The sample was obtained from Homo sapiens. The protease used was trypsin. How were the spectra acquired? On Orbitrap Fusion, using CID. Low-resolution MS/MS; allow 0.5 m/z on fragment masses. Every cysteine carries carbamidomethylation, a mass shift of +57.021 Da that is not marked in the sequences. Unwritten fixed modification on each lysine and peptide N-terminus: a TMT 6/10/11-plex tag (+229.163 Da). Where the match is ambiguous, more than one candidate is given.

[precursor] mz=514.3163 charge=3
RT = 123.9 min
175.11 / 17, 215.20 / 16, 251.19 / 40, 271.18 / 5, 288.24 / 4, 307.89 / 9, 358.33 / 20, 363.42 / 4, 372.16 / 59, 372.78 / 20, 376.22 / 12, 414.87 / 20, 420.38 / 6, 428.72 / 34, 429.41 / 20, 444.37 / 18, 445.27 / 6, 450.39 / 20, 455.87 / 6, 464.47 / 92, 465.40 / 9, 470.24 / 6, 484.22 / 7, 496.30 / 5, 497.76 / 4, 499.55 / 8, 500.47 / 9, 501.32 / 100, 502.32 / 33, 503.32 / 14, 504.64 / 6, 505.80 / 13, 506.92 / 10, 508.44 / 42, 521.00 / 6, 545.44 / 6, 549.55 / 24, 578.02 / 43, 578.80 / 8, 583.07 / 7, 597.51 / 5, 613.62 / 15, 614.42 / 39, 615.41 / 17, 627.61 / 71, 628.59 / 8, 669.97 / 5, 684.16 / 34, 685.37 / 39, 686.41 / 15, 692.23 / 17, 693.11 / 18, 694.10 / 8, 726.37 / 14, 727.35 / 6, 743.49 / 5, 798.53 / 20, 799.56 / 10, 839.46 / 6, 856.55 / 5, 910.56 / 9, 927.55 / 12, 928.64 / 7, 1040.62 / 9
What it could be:
#1 RDLELAIGGVLR: 0.99
Molecular formula: C65[13C]4H122N19[15N]O19; Monoisotopic mass: 1539.9300 Da; Error: -1.9 ppm; Share of listed intensity explained: 68%; Backbone bonds with an ion: 6 of 11; Organism: Homo sapiens; Order not shown by the fragments: R1-E4, A6-G8
Fragment ions: {"175.11": "y1", "251.19": "b2 2+ or y5 2+", "271.18": "y2-NH3", "288.24": "y2", "307.89": "y6 2+ or b3 2+", "358.33": "a1", "372.16": "b4 2+", "428.72": "b5 2+", "444.37": "y4", "445.27": "y4 isotope", "464.47": "y9 2+ or b6 2+", "501.32": "y5 or b2", "508.44": "prec-H2O 3+", "549.55": "b8 2+", "578.02": "b9 2+", "614.42": "y6 or b3", "627.61": "b10 2+", "684.16": "b11 2+", "685.37": "y7", "686.41": "y7 isotope", "726.37": "b4-NH3", "727.35": "b4-NH3 isotope", "743.49": "b4", "798.53": "y8", "799.56": "y8 isotope", "839.46": "b5-NH3", "856.55": "b5", "910.56": "y9-NH3 or b6-NH3", "927.55": "y9 or b6", "1040.62": "y10 or b7"}